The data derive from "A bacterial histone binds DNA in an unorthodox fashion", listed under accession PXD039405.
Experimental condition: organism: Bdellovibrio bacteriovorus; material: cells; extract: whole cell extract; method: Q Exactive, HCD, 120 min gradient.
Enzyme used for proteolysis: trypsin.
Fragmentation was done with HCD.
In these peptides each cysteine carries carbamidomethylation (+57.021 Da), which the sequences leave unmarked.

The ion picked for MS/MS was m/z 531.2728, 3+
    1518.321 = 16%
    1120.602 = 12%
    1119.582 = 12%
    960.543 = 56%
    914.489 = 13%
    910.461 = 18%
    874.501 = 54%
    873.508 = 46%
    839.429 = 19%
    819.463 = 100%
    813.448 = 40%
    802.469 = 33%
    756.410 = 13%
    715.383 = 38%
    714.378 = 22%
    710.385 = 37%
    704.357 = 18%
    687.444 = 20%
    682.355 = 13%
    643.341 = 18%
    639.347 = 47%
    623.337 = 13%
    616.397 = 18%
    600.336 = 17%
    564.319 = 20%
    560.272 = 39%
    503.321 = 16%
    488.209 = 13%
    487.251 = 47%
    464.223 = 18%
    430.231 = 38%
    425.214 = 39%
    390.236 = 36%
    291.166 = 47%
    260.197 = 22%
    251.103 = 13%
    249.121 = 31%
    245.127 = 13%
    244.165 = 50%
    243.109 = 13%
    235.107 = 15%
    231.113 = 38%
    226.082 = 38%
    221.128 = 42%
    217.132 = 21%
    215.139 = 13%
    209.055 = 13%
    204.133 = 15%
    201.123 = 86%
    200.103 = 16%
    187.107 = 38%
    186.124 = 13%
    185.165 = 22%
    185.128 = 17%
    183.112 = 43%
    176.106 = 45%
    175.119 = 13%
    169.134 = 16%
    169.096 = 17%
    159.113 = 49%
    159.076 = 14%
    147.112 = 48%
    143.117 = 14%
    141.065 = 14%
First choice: AQAPSGAVAEATLYSR
P(correct): 90%
Mods: none
Elemental formula: C68H110N20O24
Monoisotopic mass: 1590.8002 Da
Share of listed intensity explained: 13%
Bond coverage: 7 of 15
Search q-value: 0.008
From protein: Cis/trans isomerase (cti, Q6MMH8)
Species: Bdellovibrio bacteriovorus
Precursor neutral mass: 1590.797 Da
Fragment ions:
639.347 y5
425.214 y3
710.385 y6
839.429 y7
910.461 y8
200.103 b2
682.355 b8
175.119 y1
245.127 y2-NH3
1119.582 y11-H2O
Likely interfering peptide: VSADALLVSGK (2+), giving y1 147.112, b2 187.107, y2 204.133, y3 291.166, y4 390.236, y5 503.321, y7 687.444, y8 802.469, y9 873.508, y10 960.543